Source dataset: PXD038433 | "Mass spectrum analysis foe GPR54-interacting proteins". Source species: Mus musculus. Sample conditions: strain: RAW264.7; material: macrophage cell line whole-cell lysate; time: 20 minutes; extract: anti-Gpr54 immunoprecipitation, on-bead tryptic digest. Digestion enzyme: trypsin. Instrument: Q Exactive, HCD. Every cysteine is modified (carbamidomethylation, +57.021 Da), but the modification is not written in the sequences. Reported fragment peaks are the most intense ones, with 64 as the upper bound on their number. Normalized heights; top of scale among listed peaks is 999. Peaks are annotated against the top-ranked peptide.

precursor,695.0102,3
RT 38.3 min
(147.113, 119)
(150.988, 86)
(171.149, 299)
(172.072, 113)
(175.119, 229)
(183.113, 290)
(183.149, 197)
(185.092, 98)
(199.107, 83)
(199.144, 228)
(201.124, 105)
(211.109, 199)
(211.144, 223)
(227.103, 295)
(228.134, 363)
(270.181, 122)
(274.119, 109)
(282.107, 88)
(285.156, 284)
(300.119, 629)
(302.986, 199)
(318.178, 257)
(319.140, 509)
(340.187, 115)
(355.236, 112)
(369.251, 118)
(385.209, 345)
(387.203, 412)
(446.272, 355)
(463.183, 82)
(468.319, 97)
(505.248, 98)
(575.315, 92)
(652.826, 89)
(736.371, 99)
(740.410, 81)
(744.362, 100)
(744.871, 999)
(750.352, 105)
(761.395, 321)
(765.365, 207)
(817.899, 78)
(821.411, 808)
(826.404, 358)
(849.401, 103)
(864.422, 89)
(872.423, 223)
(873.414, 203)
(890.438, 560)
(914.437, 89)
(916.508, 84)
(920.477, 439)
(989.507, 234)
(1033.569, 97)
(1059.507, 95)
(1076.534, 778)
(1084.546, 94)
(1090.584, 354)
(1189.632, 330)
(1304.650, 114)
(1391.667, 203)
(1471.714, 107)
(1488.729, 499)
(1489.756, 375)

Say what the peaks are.
y(1) +K 147.113, y(3) +NG 318.178, y(4) +K 446.272, y(5) +E 575.315, y(6) +W 761.395, y(7) +E 890.438, y(8) +V 989.507, y(9) +S 1076.534, y(10) +I 1189.632, y(11) +D 1304.650, y(11)++ 652.826, y(13) +PS 1488.729, y(13)++ 744.871, y(14)++ +Y 826.404, b(2) +IN 228.134, b(3) +G 285.156, y(6)-NH3 744.362, y(7)-H2O 872.423, y(7)-NH3 873.414, y(9)-NH3 1059.507, y(13)-NH3 1471.714, b(2)-NH3 211.109, int NG 172.072, int IS-H2O 183.113, int PS 185.092, int IS 201.124, int PSD-H2O 282.107, int PSD 300.119, int NGF 319.140, int YPSD 463.183

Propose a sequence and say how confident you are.
#1 INGFYPSDISVEWEKNGK, 99%

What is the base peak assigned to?
m/z 744.871 is y(13)++: the last 13 residues (PSDISVEWEKNGK), charge 2+.

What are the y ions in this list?
y1, y3, y4, y5, y6, y7, y8, y9, y10, y11, y13 and y14.

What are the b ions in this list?
b2 and b3.

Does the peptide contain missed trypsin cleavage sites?
1 skipped, after K15.